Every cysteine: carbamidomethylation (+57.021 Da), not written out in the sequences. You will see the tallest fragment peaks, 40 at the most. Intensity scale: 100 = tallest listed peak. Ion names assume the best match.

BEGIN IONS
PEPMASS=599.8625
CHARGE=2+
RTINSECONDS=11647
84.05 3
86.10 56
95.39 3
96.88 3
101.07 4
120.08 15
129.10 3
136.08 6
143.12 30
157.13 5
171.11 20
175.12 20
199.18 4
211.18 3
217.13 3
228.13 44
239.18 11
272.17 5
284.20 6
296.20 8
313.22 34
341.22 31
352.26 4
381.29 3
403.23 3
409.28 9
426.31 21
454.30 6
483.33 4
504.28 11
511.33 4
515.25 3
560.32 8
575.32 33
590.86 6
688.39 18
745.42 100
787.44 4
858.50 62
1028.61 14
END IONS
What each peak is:
86.10 L/I immonium
143.12 a2
171.11 b2
175.12 y1
228.13 b3
284.20 int LGL
313.22 a4
341.22 b4
403.23 y3
426.31 a5
454.30 b5
483.33 a6
504.28 y4
511.33 b6
575.32 y5
590.86 prec-H2O++
688.39 y6
745.42 y7
858.50 y8
1028.61 y10
Proposed sequence: GLGLLGIATLDR [99%]
PTMs: none | Chemical formula: C53H95N15O16 | Precursor mass error: +1.9 ppm | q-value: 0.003 | Cleavage: one end was not made by the enzyme

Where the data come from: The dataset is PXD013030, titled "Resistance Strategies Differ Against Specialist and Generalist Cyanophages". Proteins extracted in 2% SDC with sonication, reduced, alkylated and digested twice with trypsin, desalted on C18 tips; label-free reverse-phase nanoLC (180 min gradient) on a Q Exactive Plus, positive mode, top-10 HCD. Sample conditions: organism: Synechococcus; treatment: cyanophage infection. Digestion of the proteins employed trypsin. The experiment used HCD for fragmentation.